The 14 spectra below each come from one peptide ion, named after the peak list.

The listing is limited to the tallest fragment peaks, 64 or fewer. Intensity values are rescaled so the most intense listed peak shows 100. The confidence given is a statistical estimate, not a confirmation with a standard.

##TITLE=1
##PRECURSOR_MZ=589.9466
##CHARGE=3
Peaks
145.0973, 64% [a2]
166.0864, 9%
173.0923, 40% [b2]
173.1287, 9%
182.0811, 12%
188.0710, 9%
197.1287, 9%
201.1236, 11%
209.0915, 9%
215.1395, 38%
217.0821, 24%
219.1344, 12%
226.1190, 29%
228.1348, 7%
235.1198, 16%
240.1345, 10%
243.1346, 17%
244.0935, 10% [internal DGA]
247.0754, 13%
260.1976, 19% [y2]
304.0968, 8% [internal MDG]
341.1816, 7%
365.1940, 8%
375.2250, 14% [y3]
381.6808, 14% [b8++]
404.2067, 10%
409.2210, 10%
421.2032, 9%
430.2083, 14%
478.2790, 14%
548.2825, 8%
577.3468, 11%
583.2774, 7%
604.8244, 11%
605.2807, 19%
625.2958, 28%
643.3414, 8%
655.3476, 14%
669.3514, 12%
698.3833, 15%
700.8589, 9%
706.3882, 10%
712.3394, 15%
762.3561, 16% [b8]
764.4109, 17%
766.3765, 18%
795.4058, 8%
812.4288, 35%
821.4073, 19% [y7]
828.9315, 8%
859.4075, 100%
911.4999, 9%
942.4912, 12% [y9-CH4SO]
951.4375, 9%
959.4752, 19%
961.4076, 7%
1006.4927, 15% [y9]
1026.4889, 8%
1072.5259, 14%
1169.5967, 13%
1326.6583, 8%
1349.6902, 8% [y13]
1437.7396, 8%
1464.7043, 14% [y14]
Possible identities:
1. TAMDGASKNAGEM[Oxidation]IDKL (0.90)
Modified residues: oxidation on M13 | Species: Caenorhabditis elegans | Measured neutral mass: 1766.818 Da | Peptide ends: one end was not made by the enzyme | Stretches of unproven order: T1-A2, G5-K8, N9-A10, G11-I14, K16-L17

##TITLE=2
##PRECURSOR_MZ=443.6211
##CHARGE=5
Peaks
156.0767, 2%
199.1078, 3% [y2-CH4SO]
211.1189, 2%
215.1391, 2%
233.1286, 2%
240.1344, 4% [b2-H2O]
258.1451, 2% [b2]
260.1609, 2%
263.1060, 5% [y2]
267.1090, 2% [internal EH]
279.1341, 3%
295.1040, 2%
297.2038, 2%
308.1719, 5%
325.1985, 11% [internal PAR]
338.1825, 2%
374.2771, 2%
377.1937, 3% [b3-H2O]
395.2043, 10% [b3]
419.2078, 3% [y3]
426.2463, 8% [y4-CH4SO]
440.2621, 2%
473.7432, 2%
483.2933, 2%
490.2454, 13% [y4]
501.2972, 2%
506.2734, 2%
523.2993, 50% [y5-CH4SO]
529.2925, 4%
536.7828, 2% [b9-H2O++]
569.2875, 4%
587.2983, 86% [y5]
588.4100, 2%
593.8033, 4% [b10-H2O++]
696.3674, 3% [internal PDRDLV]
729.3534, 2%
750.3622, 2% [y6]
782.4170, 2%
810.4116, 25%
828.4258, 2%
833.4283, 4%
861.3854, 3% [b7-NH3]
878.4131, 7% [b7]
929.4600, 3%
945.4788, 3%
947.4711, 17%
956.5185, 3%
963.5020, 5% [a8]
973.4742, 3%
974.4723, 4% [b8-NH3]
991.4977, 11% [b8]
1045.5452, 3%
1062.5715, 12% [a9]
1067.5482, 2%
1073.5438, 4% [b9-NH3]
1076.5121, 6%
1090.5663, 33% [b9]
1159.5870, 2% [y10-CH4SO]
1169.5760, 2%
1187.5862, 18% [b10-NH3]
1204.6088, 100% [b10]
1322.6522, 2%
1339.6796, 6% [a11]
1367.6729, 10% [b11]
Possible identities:
1. KEHPDRDLVNYPYPARPM[Oxidation] (0.99)
Modified residues: oxidation on M18 | Species: Caenorhabditis elegans | Measured neutral mass: 2213.069 Da | Peptide ends: one end was not made by the enzyme | Stretches of unproven order: K1-E2, P4-D7, P17-M18

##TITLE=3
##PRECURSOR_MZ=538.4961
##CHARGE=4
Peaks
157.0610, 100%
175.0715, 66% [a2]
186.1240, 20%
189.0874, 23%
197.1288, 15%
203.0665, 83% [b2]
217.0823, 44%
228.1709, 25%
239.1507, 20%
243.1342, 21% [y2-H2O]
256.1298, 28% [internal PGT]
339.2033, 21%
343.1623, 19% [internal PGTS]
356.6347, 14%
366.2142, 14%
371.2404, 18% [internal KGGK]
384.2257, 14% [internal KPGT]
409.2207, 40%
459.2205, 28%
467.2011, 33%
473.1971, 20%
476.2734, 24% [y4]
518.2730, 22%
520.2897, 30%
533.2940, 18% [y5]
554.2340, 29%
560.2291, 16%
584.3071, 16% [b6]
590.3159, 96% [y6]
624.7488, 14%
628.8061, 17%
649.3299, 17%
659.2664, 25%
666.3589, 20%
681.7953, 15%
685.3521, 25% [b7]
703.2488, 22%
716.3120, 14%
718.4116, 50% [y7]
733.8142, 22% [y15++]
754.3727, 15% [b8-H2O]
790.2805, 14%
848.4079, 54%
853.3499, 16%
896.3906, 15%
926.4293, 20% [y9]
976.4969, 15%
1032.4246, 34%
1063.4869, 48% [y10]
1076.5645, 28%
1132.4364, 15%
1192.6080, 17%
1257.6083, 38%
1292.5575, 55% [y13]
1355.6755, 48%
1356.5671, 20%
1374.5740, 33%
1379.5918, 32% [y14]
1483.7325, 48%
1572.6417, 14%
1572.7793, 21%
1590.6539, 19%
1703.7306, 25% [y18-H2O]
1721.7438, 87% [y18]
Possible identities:
1. SDVKPGTSSGGDHGC[Trioxidation]KGGKSEL (0.85)
Modified residues: trioxidation on C15 | Species: Caenorhabditis elegans | Measured neutral mass: 2149.955 Da | Stretches of unproven order: S1-D2, V3-K4, P5-G6, G10-D12, G14-C15, K19-L22

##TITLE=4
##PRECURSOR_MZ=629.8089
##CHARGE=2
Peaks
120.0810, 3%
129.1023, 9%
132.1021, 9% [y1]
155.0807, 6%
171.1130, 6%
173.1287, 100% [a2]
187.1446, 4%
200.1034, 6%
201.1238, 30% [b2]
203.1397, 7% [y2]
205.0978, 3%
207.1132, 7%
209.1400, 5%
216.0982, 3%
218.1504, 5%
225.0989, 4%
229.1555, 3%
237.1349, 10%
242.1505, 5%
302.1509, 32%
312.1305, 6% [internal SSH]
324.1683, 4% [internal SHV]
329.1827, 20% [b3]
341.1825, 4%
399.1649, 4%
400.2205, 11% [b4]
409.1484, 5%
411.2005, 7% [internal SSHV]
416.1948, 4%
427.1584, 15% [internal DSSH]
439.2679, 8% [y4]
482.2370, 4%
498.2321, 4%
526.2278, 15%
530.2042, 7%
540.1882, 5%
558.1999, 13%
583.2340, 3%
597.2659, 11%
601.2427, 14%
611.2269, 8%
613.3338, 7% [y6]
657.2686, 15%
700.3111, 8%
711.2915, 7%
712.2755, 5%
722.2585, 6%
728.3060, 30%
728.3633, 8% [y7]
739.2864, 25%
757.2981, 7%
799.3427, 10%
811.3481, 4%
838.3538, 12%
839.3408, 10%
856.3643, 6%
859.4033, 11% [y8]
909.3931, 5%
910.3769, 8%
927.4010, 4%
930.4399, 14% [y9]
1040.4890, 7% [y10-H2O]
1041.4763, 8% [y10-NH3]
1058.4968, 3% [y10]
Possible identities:
1. SLQAMDSSHVAL (0.99)
Modified residues: none | Species: Caenorhabditis elegans | Measured neutral mass: 1257.603 Da | Peptide ends: one end was not made by the enzyme | Stretches of unproven order: S1-L2, H9-V10

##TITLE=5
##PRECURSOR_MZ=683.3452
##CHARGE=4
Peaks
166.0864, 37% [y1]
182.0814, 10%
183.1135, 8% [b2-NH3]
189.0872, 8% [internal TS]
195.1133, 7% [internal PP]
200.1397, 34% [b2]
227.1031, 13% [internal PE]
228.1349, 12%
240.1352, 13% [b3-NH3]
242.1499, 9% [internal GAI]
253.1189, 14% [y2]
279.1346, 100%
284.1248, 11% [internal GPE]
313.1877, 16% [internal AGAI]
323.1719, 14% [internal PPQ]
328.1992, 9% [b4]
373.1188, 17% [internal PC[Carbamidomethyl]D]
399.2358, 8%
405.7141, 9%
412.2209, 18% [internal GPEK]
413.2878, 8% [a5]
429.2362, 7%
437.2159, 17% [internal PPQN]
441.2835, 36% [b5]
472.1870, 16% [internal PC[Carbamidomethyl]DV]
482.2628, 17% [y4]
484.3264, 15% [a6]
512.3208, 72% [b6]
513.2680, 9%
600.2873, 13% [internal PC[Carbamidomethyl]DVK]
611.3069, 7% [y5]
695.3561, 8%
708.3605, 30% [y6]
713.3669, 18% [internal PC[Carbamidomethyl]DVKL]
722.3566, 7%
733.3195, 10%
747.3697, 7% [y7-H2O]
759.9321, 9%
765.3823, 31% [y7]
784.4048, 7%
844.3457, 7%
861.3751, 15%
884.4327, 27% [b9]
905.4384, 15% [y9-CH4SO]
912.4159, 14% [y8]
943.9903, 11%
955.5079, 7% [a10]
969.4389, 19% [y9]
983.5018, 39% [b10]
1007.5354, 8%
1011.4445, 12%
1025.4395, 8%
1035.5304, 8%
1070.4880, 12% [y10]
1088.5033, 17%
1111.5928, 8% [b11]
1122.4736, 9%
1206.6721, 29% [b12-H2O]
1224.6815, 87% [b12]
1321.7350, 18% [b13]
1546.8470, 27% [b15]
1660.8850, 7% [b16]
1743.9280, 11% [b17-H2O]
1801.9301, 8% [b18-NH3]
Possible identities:
1. KAGAIAPC[Carbamidomethyl]DVKLPPQNTGM[Oxidation]GPEKTSF (0.99)
Modified residues: carbamidomethylation on C8 and oxidation on M19 | Species: Caenorhabditis elegans | Measured neutral mass: 2729.352 Da | Peptide ends: one end was not made by the enzyme | Stretches of unproven order: K1-A2, G3-A4, P7-D9, P14-Q15, K23-T24

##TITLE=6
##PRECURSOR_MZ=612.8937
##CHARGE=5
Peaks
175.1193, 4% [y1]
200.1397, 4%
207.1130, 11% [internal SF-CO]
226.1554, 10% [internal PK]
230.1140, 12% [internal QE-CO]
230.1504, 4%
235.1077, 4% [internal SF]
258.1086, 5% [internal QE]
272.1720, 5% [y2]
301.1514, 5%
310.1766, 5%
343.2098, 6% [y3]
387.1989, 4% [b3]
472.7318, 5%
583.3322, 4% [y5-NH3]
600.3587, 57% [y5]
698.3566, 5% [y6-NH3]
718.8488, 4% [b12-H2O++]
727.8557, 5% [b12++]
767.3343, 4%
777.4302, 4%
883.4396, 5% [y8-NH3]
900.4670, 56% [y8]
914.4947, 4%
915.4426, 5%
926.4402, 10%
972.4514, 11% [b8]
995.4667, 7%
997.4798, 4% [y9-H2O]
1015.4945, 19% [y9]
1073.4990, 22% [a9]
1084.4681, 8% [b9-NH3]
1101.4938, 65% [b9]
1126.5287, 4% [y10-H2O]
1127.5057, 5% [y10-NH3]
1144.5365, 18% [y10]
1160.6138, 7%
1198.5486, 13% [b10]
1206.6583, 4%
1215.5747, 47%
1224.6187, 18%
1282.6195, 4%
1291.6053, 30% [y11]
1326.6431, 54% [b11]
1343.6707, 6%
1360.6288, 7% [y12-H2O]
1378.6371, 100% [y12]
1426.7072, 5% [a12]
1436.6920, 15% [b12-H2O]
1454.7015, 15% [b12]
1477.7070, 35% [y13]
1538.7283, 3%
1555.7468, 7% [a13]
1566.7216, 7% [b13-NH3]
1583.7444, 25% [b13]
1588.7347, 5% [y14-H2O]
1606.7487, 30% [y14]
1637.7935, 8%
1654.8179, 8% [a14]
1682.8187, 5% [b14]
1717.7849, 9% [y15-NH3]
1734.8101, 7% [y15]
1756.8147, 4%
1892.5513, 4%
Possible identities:
1. TRENREGEEPKQEVSFEDGQDTRAPR (0.98)
Modified residues: none | Species: Caenorhabditis elegans | Measured neutral mass: 3059.432 Da | Peptide ends: one end was not made by the enzyme | Stretches of unproven order: T1-E3, N4-E8, G19-D21, T22-R23

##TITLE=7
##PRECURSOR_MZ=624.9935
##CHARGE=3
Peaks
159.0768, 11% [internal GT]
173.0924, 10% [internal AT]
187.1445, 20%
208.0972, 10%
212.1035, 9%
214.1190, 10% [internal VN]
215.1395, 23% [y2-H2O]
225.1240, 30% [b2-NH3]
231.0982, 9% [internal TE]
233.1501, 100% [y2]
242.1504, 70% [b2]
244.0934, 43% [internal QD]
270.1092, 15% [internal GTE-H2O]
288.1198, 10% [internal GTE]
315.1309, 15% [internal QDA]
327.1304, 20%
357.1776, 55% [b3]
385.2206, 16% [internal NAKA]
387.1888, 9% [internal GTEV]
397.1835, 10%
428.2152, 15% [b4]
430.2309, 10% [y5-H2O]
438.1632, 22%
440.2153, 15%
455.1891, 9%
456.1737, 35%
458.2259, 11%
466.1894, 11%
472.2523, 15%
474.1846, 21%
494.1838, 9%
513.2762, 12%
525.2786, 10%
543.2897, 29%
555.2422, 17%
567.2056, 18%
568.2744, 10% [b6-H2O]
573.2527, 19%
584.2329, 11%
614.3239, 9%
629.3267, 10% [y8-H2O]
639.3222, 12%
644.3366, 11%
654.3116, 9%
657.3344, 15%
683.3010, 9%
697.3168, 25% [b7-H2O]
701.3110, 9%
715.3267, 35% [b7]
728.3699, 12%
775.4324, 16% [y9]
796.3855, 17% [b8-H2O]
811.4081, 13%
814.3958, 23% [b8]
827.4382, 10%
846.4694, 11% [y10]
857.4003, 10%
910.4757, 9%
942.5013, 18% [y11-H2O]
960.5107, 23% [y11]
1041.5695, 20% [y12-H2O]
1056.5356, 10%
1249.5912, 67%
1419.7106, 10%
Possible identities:
1. IQDAGTEVVNAKAGAGSATL (0.99)
Modified residues: none | Species: Caenorhabditis elegans | Measured neutral mass: 1871.959 Da | Peptide ends: one end was not made by the enzyme | Stretches of unproven order: I1-Q2, G5-E7, K12-A18, T19-L20

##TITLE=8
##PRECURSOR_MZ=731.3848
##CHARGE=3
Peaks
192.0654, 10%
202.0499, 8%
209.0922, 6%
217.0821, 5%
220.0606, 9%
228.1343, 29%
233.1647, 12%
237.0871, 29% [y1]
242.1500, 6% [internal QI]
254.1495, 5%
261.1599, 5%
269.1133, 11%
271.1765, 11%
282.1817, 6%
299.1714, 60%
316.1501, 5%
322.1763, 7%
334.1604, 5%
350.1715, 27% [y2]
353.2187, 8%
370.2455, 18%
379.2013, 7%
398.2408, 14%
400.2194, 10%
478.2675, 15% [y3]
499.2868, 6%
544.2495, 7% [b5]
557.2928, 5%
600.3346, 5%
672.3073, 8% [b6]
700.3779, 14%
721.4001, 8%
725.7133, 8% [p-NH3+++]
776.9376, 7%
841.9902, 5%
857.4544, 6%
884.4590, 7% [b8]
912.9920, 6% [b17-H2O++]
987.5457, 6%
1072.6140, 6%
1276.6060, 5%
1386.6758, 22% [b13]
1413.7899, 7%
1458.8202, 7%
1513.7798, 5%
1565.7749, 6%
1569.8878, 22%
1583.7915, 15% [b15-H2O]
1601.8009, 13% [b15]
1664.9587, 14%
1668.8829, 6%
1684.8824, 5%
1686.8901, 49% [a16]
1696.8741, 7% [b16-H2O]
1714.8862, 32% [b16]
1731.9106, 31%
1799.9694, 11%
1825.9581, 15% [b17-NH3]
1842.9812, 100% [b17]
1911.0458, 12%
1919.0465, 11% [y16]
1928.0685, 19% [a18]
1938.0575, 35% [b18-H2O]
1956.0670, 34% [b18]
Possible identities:
1. SADNRQIVSGSRDKSIKLW[Dioxidation] (0.90)
Modified residues: dioxidation on W19 | Species: Caenorhabditis elegans | Measured neutral mass: 2191.133 Da | Stretches of unproven order: S1-D3, N4-R5, I7-V8, S9-D13, K14-S15

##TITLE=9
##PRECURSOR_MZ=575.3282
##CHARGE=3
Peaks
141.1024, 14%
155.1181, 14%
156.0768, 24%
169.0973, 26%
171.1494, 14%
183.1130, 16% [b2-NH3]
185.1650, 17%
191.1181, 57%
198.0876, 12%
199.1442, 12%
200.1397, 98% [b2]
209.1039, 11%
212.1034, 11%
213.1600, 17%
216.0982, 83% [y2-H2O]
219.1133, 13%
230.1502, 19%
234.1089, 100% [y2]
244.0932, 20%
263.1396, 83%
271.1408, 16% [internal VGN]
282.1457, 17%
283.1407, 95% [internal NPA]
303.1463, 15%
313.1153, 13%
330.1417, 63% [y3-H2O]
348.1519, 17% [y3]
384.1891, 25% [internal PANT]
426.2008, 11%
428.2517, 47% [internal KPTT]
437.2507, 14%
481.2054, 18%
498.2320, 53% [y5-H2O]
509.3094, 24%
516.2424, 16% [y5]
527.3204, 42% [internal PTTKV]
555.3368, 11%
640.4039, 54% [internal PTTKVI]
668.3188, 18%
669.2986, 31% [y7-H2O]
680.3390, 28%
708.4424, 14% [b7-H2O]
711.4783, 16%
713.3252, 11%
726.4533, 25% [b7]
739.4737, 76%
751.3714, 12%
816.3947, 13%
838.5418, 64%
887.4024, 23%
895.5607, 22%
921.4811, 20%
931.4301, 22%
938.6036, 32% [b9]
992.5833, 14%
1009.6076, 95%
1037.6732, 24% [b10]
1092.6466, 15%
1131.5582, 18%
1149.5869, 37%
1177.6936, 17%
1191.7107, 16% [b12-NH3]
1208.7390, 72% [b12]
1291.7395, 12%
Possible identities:
1. AKPTTKVIVVGNPANTN (0.90)
Modified residues: none | Species: Caenorhabditis elegans | Measured neutral mass: 1722.963 Da | Peptide ends: one end was not made by the enzyme | Stretches of unproven order: A1-K2, P3-V7, I8-V9, G11-N12, P13-A14, T16-N17

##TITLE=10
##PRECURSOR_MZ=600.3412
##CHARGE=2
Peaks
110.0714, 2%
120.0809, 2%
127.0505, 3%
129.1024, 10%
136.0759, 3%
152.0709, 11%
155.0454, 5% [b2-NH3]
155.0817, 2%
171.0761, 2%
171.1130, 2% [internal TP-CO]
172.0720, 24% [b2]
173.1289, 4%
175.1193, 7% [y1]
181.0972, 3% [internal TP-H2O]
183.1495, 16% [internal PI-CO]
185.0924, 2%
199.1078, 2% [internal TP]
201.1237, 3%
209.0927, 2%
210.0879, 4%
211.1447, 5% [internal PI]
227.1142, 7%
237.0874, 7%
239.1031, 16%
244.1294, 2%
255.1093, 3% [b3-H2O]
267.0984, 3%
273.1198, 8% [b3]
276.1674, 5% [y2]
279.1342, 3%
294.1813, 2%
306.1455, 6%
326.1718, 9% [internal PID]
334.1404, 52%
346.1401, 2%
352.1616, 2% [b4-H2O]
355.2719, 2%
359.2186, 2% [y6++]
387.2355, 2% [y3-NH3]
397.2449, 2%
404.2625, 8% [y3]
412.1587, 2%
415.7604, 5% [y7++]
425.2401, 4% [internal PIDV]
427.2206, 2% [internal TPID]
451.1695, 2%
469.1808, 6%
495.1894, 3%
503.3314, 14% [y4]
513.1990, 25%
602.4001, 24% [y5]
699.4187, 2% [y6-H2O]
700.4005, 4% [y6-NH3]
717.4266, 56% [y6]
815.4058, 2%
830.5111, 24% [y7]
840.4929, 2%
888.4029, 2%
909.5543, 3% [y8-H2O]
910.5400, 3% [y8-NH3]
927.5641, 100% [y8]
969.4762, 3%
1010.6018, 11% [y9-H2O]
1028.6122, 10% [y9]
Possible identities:
1. GNTPIDVVKTR (0.99)
Modified residues: none | Species: Caenorhabditis elegans | Measured neutral mass: 1198.668 Da | Peptide ends: one end was not made by the enzyme | Stretches of unproven order: G1-N2

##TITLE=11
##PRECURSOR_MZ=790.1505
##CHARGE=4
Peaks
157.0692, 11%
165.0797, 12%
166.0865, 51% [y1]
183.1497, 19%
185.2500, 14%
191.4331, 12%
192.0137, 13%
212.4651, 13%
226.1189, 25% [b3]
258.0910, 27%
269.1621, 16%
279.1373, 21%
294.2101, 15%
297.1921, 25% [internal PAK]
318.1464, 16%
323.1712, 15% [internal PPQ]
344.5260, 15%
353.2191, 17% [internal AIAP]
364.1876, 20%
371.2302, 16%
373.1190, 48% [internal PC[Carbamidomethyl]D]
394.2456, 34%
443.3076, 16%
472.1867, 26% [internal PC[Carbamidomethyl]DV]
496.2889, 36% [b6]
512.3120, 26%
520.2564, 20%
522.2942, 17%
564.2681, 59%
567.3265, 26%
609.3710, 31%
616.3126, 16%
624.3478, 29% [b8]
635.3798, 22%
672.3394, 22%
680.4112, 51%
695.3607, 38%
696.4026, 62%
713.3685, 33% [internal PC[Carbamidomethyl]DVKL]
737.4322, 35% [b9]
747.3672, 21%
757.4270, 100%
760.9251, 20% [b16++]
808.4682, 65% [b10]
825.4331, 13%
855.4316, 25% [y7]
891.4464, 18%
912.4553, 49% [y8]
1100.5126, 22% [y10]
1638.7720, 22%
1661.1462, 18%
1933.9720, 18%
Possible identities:
1. GAPAKAGAIAPC[Carbamidomethyl]DVKLPPQNTGMGPEKTSFF (0.90)
Modified residues: carbamidomethylation on C12 | Species: Caenorhabditis elegans | Measured neutral mass: 3156.573 Da | Peptide ends: one end was not made by the enzyme | Stretches of unproven order: G1-P3, A4-A6, G7-A8, P11-L16, P17-T21, G22-M23, P25-F30

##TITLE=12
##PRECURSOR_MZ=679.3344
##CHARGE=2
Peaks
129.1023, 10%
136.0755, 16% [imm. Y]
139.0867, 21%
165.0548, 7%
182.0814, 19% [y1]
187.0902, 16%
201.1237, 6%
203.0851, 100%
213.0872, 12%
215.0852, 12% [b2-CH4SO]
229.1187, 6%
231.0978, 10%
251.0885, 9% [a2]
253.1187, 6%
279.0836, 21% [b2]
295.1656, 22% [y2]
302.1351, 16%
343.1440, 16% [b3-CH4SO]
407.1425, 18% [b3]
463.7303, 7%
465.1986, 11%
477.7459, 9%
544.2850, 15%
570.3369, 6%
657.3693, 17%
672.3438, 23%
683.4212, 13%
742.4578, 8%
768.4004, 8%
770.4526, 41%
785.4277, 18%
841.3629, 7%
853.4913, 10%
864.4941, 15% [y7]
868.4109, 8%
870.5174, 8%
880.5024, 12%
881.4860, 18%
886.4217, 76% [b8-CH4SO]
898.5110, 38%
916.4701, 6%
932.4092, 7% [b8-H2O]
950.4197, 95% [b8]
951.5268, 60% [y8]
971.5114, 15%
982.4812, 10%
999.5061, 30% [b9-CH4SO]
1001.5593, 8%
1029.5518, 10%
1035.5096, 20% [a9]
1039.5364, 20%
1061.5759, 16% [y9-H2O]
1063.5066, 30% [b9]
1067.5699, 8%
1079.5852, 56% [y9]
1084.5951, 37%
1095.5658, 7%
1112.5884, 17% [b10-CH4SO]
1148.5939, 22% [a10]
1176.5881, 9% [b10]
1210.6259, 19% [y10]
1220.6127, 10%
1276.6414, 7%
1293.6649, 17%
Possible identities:
1. M[Oxidation]MQSGRKDILY (0.85)
2. MM[Oxidation]QSGRKDILY (0.15)
The peaks do not settle the modification site.
Modified residues: oxidation on M1 | Measured neutral mass: 1356.654 Da | Peptide ends: one end was not made by the enzyme | Stretches of unproven order: G5-D8

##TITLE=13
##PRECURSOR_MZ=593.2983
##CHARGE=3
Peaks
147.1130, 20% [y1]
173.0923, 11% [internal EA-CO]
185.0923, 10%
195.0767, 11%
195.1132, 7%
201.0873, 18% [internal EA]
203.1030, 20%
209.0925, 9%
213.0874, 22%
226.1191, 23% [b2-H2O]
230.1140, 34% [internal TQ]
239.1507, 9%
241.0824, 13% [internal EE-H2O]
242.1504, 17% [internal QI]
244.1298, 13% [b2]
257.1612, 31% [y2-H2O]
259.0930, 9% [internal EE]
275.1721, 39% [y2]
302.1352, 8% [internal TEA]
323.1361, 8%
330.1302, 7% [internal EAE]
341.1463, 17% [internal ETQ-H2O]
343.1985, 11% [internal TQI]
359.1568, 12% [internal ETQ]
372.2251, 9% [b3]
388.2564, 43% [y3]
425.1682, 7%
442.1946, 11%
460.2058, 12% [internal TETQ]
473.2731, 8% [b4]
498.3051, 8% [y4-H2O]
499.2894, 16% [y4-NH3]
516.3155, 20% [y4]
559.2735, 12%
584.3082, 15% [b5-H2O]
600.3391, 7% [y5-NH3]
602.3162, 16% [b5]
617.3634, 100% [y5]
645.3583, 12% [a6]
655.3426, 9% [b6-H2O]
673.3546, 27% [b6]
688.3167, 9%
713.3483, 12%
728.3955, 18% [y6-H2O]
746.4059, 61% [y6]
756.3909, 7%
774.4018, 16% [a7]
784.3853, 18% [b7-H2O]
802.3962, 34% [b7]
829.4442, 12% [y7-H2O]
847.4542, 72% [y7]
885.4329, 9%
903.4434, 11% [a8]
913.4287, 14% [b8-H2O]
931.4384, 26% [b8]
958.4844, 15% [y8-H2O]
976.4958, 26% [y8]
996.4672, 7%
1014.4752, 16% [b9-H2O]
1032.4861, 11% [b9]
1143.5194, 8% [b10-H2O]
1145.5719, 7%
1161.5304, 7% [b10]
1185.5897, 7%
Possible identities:
1. DKKTEAEETETQIQK (0.99)
Modified residues: none | Species: Caenorhabditis elegans | Measured neutral mass: 1776.873 Da | Peptide ends: one end was not made by the enzyme | Stretches of unproven order: D1-K2

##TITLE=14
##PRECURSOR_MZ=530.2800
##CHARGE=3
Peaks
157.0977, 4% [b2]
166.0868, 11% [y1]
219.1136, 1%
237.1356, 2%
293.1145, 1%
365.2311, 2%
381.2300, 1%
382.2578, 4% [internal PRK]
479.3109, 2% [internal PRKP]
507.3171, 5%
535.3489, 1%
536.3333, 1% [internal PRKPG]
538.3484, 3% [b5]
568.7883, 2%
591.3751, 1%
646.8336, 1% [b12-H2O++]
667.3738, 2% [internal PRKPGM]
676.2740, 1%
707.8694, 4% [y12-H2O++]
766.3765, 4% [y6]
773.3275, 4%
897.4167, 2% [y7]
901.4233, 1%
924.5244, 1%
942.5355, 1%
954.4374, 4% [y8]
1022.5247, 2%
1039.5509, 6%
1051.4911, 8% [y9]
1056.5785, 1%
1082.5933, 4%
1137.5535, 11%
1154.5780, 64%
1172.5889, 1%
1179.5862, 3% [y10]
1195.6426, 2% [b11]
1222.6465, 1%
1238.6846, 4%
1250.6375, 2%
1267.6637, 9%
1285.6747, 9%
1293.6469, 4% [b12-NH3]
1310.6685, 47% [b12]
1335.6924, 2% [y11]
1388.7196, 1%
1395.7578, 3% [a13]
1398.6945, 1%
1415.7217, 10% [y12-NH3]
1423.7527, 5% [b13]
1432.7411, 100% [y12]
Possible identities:
1. GVPRKPGMTRDDLF (0.99)
Modified residues: none | Species: Caenorhabditis elegans | Measured neutral mass: 1587.818 Da | Peptide ends: one end was not made by the enzyme | Stretches of unproven order: G1-V2, T9-D11

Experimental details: This one is from Caenorhabditis elegans. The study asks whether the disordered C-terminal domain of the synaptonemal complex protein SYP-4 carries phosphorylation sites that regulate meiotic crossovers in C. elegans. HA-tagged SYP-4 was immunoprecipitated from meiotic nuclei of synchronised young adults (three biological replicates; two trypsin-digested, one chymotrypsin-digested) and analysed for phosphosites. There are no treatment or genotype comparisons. Meiotic nuclei isolated from young adults; anti-HA immunoprecipitation of SYP-4::HA, SDS-PAGE, in-gel trypsin or chymotrypsin digestion; nanoLC C18 (HSS T3) coupled to Orbitrap Fusion Lumos, positive mode, data-dependent MS/MS; Mascot search with phospho (STY). The peptides result from digestion with chymotrypsin.